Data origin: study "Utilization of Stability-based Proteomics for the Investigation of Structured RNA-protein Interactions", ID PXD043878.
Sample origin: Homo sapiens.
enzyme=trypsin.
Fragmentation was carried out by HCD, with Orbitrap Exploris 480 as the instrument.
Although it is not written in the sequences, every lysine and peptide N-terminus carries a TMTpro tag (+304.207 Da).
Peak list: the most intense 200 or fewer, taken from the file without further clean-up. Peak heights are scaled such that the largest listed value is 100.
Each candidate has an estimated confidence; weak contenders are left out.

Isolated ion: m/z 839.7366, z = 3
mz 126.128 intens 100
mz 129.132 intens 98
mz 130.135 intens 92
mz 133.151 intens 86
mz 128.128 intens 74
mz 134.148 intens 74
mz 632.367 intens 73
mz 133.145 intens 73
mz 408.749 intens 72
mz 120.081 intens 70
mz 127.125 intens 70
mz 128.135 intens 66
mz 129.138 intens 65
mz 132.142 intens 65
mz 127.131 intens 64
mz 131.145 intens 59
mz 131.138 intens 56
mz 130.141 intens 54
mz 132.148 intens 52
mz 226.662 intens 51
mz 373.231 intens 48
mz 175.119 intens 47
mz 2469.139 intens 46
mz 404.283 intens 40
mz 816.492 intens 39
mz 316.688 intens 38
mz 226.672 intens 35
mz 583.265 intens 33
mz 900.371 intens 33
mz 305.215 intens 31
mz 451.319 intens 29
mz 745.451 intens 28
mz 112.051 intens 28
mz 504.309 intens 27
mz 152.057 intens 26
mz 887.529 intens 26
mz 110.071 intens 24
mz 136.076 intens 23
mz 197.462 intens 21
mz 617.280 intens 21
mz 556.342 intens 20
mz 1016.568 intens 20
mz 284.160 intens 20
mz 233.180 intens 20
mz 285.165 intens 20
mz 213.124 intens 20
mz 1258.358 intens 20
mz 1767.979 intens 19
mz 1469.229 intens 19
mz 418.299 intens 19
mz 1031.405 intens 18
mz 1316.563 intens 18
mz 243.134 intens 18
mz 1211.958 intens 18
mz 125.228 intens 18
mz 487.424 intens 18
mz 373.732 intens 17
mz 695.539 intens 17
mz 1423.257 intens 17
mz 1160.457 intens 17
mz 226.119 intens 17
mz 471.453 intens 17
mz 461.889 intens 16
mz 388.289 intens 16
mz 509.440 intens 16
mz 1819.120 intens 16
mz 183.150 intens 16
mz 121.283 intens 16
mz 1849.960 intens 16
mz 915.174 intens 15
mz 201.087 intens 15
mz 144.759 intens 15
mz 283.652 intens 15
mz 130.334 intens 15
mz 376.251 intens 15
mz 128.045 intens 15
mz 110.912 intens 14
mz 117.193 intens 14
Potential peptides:
* AQQLAAELEVEMMADMYNR, probability 99%
Modifications: only the fixed ones
Chemical formula: C100[13C]7H174N26[15N]2O35S3
Monoisotopic mass: 2516.2034 Da
Error: -6.1 ppm
Backbone bonds with an ion: 12 of 18
Species: Homo sapiens
Residues whose order the peaks leave open: L8-V10, M13-D15, M16-N18
Interpreted peaks:
126.128	reporter ion
127.125	reporter ion
127.131	reporter ion
128.128	reporter ion
128.135	reporter ion
129.132	reporter ion
129.138	reporter ion
130.135	reporter ion
130.141	reporter ion
131.138	reporter ion
131.145	reporter ion
132.142	reporter ion
132.148	reporter ion
133.145	reporter ion
133.151	reporter ion
134.148	reporter ion
136.076	Imm-Y
175.119	y1+
305.215	cleaved tag
376.251	b1+
504.309	b2+
583.265	y4+
632.367	b3+
745.451	b4+
816.492	b5+
887.529	b6+
900.371	y7+
1016.568	b7+
1031.405	y8+
1160.457	y9+